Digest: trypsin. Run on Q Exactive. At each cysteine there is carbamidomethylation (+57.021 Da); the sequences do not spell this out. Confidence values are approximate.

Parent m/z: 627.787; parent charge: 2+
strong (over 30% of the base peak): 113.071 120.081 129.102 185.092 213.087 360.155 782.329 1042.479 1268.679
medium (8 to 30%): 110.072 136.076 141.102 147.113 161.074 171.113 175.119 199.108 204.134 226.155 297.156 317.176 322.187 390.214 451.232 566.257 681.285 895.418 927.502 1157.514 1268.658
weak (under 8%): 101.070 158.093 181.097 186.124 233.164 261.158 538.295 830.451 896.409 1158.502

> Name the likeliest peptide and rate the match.
1) PDFLTDDEFR, probability 0.99

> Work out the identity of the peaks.
y1 +R 175.119, y2 +F 322.187, y3 +E 451.232, y4 +D 566.257, y5 +D 681.285, y6 +T 782.329, y7 +L 895.418, y8 +F 1042.479, y9 +D 1157.514, b2 +PD 213.087, b3 +F 360.155, y1-NH3 158.093, a2 185.092, int(FL-CO) 233.164, int(FL) 261.158, imm F 120.081

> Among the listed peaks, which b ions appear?
b2 and b3.

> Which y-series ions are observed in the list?
y1, y2, y3, y4, y5, y6, y7, y8 and y9.

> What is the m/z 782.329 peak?
What appears at m/z 782.329 is y6, namely the last 6 residues (TDDEFR), charge 1+.

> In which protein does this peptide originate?
protein-glutamate O-methyltransferase (cheR, S6A8K1, Treponema pedis), residues 2 to 11.